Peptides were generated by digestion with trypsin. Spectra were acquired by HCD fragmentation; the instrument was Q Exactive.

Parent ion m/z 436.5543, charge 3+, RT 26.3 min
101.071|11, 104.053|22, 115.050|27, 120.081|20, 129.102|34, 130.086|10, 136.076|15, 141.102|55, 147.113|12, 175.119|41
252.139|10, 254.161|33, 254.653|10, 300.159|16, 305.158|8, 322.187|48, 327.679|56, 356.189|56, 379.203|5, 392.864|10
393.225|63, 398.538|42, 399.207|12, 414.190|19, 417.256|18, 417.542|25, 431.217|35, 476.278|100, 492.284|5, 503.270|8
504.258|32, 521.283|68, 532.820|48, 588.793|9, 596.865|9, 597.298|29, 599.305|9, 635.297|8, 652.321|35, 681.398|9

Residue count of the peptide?
9 residues long.

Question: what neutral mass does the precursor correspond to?
The value is 1306.641 Da, the product of (m/z − 1.00728) and 3.

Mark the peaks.
* 175.12 = y1 +R
* 322.19 = y2 +F
* 393.23 = y3 +A
* 521.28 = y4 +Q
* 652.32 = y5 +M
* 254.16 = b2 +RP
* 414.19 = b3 +C(+57.02)
* 305.16 = y2-NH3
* 503.27 = y4-H2O
* 504.26 = y4-NH3
* 635.30 = y5-NH3
* 101.07 = Imm-Q
* 104.05 = Imm-M
* 120.08 = Imm-F

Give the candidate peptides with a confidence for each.
RPC(+57.02)K(+114.04)MQAFR, high